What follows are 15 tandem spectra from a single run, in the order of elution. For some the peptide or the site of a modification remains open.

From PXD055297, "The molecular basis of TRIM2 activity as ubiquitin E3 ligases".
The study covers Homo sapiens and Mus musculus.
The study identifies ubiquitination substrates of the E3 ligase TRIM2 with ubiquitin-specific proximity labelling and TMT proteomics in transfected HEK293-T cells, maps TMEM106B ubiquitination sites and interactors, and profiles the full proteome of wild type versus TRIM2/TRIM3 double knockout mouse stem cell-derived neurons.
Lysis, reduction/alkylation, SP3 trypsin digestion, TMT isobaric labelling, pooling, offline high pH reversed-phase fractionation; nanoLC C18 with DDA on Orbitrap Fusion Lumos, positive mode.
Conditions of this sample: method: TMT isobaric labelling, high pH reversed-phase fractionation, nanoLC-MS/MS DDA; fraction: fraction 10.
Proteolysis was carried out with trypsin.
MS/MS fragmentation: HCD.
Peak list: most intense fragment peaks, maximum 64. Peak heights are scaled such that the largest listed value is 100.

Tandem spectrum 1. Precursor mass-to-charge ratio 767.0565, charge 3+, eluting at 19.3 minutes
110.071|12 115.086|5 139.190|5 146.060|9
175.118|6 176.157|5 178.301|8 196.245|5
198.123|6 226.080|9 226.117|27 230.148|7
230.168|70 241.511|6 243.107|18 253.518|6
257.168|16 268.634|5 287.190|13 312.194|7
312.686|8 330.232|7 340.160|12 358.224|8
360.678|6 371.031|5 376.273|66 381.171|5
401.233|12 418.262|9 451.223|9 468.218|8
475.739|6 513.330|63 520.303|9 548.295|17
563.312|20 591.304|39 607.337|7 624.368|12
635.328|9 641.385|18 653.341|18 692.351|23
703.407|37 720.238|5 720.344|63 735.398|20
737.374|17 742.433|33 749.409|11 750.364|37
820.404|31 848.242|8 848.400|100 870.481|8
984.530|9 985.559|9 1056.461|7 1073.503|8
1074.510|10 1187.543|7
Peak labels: 110.07 [imm. H]; 198.12 [int(QP-CO)]; 226.12 [int(QP)]; 230.17 [whole tag]; 243.11 [int(QN)]; 257.17 [y2++]; 287.19 [b1]; 312.69 [y3-NH3++]; 340.16 [int(PQN)]; 376.27 [y1]; 401.23 [b2]; 468.22 [int(QPQN)]; 513.33 [y2]; 563.31 [a3]; 591.30 [b3]; 624.37 [y3-NH3]; 641.39 [y3]; 692.35 [a4]; 720.34 [b4]; 742.43 [y4]; 820.40 [a5]; 848.40 [b5]; 870.48 [y5]; 984.53 [y6]; 1073.50 [b7]; 1074.51 [b7 isotope]; 1187.54 [b8]
Match: (tmt)-GNW(kyn)EQPQNQNQTQHK(tmt)
ID confidence: fairly high
Bond coverage: 13 of 14
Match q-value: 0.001
Observed mass: 2298.148 Da

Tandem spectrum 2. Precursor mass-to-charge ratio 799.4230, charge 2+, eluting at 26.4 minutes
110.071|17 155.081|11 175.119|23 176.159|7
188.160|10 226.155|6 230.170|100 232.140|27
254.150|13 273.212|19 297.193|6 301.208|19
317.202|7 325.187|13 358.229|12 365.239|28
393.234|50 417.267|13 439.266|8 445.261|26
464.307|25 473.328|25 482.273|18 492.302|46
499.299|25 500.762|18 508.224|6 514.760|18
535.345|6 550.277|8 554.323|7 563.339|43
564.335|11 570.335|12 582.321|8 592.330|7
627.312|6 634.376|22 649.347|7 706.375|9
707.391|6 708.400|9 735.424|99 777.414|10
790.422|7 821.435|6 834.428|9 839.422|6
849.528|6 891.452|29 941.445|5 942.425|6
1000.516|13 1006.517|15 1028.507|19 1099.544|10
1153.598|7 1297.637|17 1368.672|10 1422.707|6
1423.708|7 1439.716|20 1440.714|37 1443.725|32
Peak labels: 110.07 [imm. H]; 175.12 [y1]; 230.17 [whole tag]; 254.15 [int(PGV)]; 273.21 [a1]; 301.21 [b1]; 325.19 [int(APGV)]; 358.23 [b2]; 417.27 [a3]; 445.26 [b3]; 482.27 [y5-NH3]; 499.30 [y5]; 514.76 [b10++]; 550.28 [b11++]; 564.34 [a4]; 570.34 [y6]; 592.33 [b4]; 627.31 [b13++]; 649.35 [b5]; 706.38 [b6]; 707.39 [y7]; 777.41 [b7]; 790.42 [p-H2O++]; 821.44 [y9]; 834.43 [b8]; 891.45 [b9]; 1000.52 [a10]; 1006.52 [y12]; 1028.51 [b10]; 1099.54 [b11]; 1153.60 [y13]; 1297.64 [y15]; 1423.71 [b15]
Match: (tmt)-AGSFGGAGGHAPGVAR
ID confidence: high
Bond coverage: 13 of 15
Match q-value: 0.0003
Observed mass: 1596.831 Da

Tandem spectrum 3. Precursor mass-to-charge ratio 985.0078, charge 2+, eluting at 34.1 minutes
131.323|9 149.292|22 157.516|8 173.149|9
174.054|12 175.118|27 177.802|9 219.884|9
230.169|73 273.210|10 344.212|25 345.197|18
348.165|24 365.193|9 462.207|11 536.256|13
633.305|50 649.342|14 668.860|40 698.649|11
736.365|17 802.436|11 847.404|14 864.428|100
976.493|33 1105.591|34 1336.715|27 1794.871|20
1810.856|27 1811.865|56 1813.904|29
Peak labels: 175.12 [y1]; 230.17 [whole tag]; 344.21 [b1]; 348.17 [y2-NH3]; 365.19 [y2]; 462.21 [y3-NH3]; 536.26 [y4]; 633.31 [b4]; 649.34 [y5]; 668.86 [y9++]; 736.37 [y6]; 847.40 [y7-NH3]; 864.43 [y7]; 976.49 [p-NH3++]; 1105.59 [b6]; 1336.72 [y9]; 1794.87 [b12]
Match: (tmt)-NSSDK(tmt)DQSLGNW(kyn)R
ID confidence: fairly high
Bond coverage: 8 of 12
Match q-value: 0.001
Observed mass: 1968.001 Da

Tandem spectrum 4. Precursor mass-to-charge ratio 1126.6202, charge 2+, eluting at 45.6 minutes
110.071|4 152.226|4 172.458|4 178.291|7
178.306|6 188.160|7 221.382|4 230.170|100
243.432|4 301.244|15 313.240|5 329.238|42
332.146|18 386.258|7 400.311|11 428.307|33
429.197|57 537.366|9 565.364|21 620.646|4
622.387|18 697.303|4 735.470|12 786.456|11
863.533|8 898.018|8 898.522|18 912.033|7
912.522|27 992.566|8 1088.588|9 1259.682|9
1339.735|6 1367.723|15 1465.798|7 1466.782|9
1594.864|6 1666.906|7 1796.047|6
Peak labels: 110.07 [imm. H]; 230.17 [whole tag]; 301.24 [a1]; 329.24 [b1]; 332.15 [y3]; 400.31 [a2]; 428.31 [b2]; 429.20 [y4]; 537.37 [a3]; 565.36 [b3]; 622.39 [b4]; 735.47 [b5]; 786.46 [y5]; 863.53 [b6]; 912.03 [b13++]; 992.57 [b7]; 1259.68 [y10]; 1465.80 [b12]
Match: (tmt)-VVHGLQETSGEVK(tmt)PPSE with an M+1 precursor
ID confidence: high
Bond coverage: 10 of 16
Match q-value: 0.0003
Observed mass: 2251.226 Da (M+1 peak)

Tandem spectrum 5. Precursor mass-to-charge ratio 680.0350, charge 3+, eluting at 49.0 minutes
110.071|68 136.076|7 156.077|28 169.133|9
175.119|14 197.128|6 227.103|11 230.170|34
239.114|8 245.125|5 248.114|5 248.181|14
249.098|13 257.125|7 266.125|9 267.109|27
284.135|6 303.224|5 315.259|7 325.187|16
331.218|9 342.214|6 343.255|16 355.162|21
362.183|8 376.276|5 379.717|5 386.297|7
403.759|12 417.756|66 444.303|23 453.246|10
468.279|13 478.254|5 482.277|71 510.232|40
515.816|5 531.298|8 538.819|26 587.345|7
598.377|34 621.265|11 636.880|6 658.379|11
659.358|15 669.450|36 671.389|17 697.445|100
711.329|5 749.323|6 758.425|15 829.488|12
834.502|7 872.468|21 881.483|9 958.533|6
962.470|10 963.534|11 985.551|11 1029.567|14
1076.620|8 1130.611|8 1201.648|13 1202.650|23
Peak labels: 110.07 [imm. H]; 156.08 [y1]; 169.13 [int(PV-CO)]; 197.13 [int(PV)]; 227.10 [int(PE)]; 230.17 [whole tag]; 257.13 [int(QQ)]; 266.13 [y2-H2O]; 267.11 [y2-NH3]; 284.14 [y2]; 315.26 [a1]; 325.19 [int(PVQ)]; 343.26 [b1]; 355.16 [int(QPE)]; 417.76 [b6++]; 444.30 [b2]; 453.25 [int(PVQQ)]; 482.28 [b7++]; 510.23 [y4]; 538.82 [b8++]; 587.35 [b9++]; 598.38 [b4]; 621.27 [y5-NH3]; 636.88 [b10++]; 669.45 [a5]; 697.45 [b5]; 749.32 [y6-NH3]; 834.50 [b6]; 962.47 [y8]
Match: (tmt)-LTPGVHELPVQQPEQH
ID confidence: high
Bond coverage: 12 of 15
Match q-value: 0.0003
Observed mass: 2037.083 Da

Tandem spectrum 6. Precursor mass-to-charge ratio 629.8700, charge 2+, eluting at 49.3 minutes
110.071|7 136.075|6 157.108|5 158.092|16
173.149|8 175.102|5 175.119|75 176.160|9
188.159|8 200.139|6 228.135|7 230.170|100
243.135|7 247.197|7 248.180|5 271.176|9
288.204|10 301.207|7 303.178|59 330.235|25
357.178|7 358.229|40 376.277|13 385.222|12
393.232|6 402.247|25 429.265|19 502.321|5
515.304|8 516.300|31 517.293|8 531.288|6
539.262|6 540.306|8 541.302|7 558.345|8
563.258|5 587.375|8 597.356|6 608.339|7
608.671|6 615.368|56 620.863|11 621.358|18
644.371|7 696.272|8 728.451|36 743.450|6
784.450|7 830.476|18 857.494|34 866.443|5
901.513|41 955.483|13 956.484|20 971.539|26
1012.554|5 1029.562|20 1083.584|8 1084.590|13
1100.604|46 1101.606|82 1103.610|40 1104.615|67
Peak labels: 157.11 [y1-H2O]; 158.09 [y1-NH3]; 175.12 [y1]; 200.14 [int(NL-CO)]; 228.14 [int(NL)]; 230.17 [whole tag]; 243.14 [int(LE)]; 271.18 [y2-NH3]; 288.20 [y2]; 330.24 [a1]; 357.18 [int(LEN)]; 358.23 [b1]; 385.22 [y3-NH3]; 402.25 [y3]; 429.27 [b2]; 516.30 [b3]; 531.29 [y4]; 587.38 [a4]; 597.36 [b4-H2O]; 615.37 [b4]; 620.86 [p-H2O++]; 621.36 [p-NH3++]; 644.37 [y5]; 728.45 [b5]; 743.45 [y6]; 830.48 [y7]; 857.49 [b6]; 901.51 [y8]; 971.54 [b7]
Match: (tmt)-QASVLENLR
ID confidence: high
Bond coverage: 8 of 8
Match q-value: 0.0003
Observed mass: 1257.725 Da

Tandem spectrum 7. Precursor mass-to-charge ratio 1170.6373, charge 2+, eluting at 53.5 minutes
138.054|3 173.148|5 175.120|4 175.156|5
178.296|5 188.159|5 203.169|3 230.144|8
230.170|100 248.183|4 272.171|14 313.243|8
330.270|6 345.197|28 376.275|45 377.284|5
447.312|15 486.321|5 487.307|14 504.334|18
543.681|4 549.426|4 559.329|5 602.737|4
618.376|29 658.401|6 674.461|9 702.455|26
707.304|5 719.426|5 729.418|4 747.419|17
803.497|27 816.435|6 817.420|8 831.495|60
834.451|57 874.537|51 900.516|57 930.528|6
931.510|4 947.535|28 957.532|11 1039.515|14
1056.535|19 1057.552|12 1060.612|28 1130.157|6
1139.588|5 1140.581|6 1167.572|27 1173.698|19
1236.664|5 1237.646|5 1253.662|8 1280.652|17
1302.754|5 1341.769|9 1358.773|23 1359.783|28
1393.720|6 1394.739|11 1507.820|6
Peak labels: 230.17 [whole tag]; 345.20 [b1]; 376.28 [y1]; 486.32 [y2-H2O]; 487.31 [y2-NH3]; 504.33 [y2]; 618.38 [y3]; 674.46 [a2]; 702.46 [b2]; 747.42 [y4]; 803.50 [a3]; 816.44 [y5-H2O]; 817.42 [y5-NH3]; 831.50 [b3]; 834.45 [y5]; 947.54 [y6]; 1039.52 [b5]; 1060.61 [y7]; 1167.57 [b6]; 1173.70 [y8]; 1280.65 [b7]; 1358.77 [y10]; 1359.78 [y10 isotope]
Match: (tmt)-DK(tmt)EC(triox)GQLLISENQK(tmt)
ID confidence: fairly high
Bond coverage: 13 of 13
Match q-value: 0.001
Observed mass: 2339.260 Da

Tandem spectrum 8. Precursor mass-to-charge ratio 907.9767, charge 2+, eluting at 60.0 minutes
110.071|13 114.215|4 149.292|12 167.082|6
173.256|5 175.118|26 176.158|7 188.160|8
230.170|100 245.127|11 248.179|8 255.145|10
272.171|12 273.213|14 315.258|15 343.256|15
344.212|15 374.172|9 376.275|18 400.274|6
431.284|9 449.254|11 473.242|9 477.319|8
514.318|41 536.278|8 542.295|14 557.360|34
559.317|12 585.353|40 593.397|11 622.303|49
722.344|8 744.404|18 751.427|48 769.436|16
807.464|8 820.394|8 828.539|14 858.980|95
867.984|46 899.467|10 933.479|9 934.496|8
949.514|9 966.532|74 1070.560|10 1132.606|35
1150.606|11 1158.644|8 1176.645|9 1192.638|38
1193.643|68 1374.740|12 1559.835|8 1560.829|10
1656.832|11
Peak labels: 110.07 [imm. H]; 175.12 [y1]; 230.17 [whole tag]; 255.15 [y2-NH3]; 272.17 [y2]; 344.21 [b1]; 622.30 [b3]; 744.40 [y6]; 820.39 [b5]; 933.48 [b6]; 1070.56 [b7]; 1192.64 [y10]; 1193.64 [y10 isotope]
Match: (tmt)-NYDPTLHPFEVPR with an M+1 precursor
ID confidence: high
Bond coverage: 7 of 12
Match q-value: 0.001
Observed mass: 1813.939 Da (M+1 peak)

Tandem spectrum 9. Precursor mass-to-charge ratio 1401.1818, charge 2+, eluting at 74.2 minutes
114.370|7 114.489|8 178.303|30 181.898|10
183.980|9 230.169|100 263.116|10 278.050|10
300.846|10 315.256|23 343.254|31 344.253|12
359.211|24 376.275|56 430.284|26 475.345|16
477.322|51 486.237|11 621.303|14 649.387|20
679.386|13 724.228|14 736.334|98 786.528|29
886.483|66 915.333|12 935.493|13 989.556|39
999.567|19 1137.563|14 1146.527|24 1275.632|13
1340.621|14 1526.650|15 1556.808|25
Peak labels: 230.17 [whole tag]; 315.26 [a1]; 343.25 [b1]; 376.28 [y1]; 430.28 [b2]; 477.32 [y2]; 679.39 [y4]; 886.48 [b6]; 935.49 [y6]; 999.57 [b7]; 1137.56 [y8]
Match: (tmt)-LSLNNDIFEADSDSDQQSDTK(tmt) with an M+1 precursor
ID confidence: fairly high
Bond coverage: 9 of 20
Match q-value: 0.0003
Observed mass: 2800.349 Da (M+1 peak)

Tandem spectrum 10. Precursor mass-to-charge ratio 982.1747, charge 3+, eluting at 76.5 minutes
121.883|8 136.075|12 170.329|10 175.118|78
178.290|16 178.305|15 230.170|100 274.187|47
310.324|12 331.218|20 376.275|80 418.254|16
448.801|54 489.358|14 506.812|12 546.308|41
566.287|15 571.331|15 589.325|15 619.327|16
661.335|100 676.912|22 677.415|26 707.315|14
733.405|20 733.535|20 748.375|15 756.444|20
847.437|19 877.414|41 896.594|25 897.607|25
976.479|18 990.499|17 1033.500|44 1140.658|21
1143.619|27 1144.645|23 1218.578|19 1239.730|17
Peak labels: 136.08 [imm. Y]; 230.17 [whole tag]; 331.22 [b1]; 376.28 [y1]; 418.25 [b2]; 448.80 [y3++]; 546.31 [b3]; 661.34 [b4]; 676.91 [y7++]; 677.42 [y7++ isotope]; 733.54 [y2]; 748.38 [b5]; 877.41 [b6]; 896.59 [y3]; 990.50 [b7]; 1140.66 [y5]; 1218.58 [b9]; 1239.73 [y6]
Match: (tmt)-TSQN(deam)SELNNMQDLVEDYK(tmt)K(tmt)
ID confidence: high
Bond coverage: 14 of 18
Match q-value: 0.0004
Observed mass: 2943.502 Da

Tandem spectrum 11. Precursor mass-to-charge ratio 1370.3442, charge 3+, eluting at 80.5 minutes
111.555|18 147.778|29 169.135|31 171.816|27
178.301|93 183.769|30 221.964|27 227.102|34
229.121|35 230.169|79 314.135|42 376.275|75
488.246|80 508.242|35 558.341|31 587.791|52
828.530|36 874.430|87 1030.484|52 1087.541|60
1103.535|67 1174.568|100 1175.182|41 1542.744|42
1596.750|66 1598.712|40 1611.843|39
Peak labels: 227.10 [int(PE)]; 230.17 [whole tag]; 314.14 [int(SPE)]; 488.25 [y4]; 587.79 [b10++]; 874.43 [b6]; 1087.54 [y11]; 1103.54 [b9]; 1174.57 [b10]; 1596.75 [y15]
Match: (tmt)-HSSFADTGAAPSALSPESPVLATSPEPWGPSLSASPESR with an M+2 precursor
ID confidence: low
Observed mass: 4108.011 Da (M+2 peak)

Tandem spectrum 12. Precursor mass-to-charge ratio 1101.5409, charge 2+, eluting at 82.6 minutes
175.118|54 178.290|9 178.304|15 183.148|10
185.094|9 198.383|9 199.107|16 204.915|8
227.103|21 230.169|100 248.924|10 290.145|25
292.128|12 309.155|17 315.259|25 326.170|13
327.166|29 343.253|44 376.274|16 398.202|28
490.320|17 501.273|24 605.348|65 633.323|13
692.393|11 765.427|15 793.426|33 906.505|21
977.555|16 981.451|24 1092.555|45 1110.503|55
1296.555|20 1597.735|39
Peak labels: 175.12 [y1]; 230.17 [whole tag]; 290.15 [y2]; 292.13 [int(TW(kyn))]; 315.26 [a1]; 343.25 [b1]; 490.32 [b2]; 605.35 [b3]; 633.32 [y5]; 692.39 [b4]; 765.43 [a5]; 793.43 [b5]; 906.51 [b6]; 977.56 [b7]; 981.45 [y8]; 1092.56 [p-H2O++]; 1110.50 [y9]; 1296.56 [y11]; 1597.74 [y14]
Match: (tmt)-LFDSTIADEGTW(kyn)TLEDR
ID confidence: fairly high
Bond coverage: 12 of 16
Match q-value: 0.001
Observed mass: 2201.067 Da

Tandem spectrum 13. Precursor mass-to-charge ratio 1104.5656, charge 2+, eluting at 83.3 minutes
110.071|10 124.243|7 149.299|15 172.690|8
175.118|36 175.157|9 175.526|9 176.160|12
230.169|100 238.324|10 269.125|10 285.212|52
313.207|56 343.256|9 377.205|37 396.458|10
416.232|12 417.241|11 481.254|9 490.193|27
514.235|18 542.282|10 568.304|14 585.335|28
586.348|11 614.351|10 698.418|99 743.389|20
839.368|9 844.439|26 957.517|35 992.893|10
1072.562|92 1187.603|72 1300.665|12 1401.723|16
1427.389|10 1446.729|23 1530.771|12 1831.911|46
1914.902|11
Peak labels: 175.12 [y1]; 230.17 [whole tag]; 377.21 [b1]; 417.24 [y3]; 490.19 [int(PYND)]; 568.30 [y5-NH3]; 585.34 [y5]; 614.35 [b4-CH4SO]; 698.42 [y6]; 743.39 [b5-CH4SO]; 844.44 [b6-CH4SO]; 957.52 [b7-CH4SO]; 1072.56 [p-CH4SO++]; 1187.60 [y10]; 1300.67 [y11]; 1401.72 [y12]; 1530.77 [y13]; 1831.91 [y16]
Match: (tmt)-M(ox)PGFETIPYNDLPALER
ID confidence: high
Bond coverage: 9 of 16
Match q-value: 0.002
Observed mass: 2207.117 Da

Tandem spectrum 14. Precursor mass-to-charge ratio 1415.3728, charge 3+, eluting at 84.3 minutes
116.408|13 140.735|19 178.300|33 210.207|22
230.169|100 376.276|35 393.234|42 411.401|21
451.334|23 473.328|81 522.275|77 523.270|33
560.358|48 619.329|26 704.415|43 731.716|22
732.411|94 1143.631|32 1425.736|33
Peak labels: 230.17 [whole tag]; 376.28 [y1]; 393.23 [b1]; 473.33 [y2]; 522.28 [b2]; 560.36 [y3]; 619.33 [b3]; 704.42 [a4]; 732.41 [b4]; 1425.74 [y11]
Match: (tmt)-YEPIPFSASMNESTPTGITDHIAQGPEPNLEESPK(tmt) with an M+2 precursor
ID confidence: low
Observed mass: 4243.097 Da (M+2 peak)

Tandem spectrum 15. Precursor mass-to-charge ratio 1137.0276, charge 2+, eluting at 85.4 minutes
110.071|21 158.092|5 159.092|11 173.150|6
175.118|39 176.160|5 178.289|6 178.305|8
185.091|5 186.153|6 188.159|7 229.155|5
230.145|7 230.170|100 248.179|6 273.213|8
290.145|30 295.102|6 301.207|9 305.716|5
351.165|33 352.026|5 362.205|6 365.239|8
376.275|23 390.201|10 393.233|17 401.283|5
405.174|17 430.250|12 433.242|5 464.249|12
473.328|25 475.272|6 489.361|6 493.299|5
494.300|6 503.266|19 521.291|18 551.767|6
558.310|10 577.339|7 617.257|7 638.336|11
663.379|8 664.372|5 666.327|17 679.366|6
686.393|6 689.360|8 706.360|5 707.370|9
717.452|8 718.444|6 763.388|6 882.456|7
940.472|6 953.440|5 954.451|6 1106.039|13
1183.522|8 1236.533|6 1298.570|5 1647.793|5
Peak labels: 158.09 [y1-NH3]; 159.09 [imm. W]; 175.12 [y1]; 230.17 [whole tag]; 273.21 [a1]; 301.21 [b1]; 430.25 [b2]; 558.31 [b3]; 689.36 [y6]; 1298.57 [b9]
Match: (tmt)-AEQM(ox)FGEMEVWNAISER with an M+1 precursor
ID confidence: very low
Close rivals: (tmt)-AEQMFGEM(ox)EVWNAISER with an M+1 precursor, very low
Too few site-determining ions to place the modification firmly.
Observed mass: 2272.041 Da (M+1 peak)